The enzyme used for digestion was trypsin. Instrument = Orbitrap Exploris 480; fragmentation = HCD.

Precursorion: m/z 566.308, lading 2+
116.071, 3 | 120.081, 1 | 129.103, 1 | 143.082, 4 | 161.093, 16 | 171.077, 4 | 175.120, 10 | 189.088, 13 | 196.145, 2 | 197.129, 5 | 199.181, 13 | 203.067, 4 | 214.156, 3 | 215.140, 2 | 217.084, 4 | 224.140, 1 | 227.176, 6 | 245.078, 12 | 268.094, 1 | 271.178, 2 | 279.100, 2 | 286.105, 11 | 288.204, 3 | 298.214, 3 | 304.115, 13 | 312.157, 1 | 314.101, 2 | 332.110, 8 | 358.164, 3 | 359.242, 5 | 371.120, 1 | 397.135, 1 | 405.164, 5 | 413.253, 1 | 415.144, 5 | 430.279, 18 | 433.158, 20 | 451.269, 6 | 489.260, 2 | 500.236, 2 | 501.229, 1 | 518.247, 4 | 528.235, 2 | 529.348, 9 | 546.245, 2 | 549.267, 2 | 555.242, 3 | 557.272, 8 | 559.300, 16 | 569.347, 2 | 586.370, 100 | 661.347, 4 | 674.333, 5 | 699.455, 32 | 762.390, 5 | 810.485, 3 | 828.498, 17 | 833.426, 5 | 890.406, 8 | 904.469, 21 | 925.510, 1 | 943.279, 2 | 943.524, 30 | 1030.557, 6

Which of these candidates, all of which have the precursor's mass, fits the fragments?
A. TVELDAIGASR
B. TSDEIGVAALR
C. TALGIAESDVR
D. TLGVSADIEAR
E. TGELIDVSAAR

It's B: TSDEIGVAALR. The counts of b and y ions that match are 2 for A, 14 for B, 2 for C, 3 for D and 2 for E.

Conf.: 99%
Peak identities: y(1) at 175.120, y(2) at 288.204, y(3) at 359.242, y(4) at 430.279, y(5) at 529.348, y(6) at 586.370, y(7) at 699.455, y(8) at 828.498, y(9) at 943.524, y(10) at 1030.557, b(2) at 189.088, b(3) at 304.115, b(4) at 433.158, b(5) at 546.245, y(2)-NH3 at 271.178, y(4)-NH3 at 413.253, y(6)-NH3 at 569.347, y(8)-H2O at 810.485, y(9)-H2O at 925.510, b(2)-H2O at 171.077, b(3)-H2O at 286.105, b(4)-H2O at 415.144, b(5)-H2O at 528.235, a(2) at 161.093, a(4) at 405.164, a(5) at 518.247, int AA at 143.082, int SD at 203.067, int DE-CO at 217.084, int DE at 245.078, int SDE-H2O at 314.101, int SDE at 332.110, int DEI at 358.164
Likely co-fragmented peptide: IIAATTAAGWR, 2+, precursor 565.82. Ions: b(2) at 227.176, b(3) at 298.214, y(4) at 489.260, y(6) at 661.347, y(7) at 762.390, y(8) at 833.426, y(9) at 904.469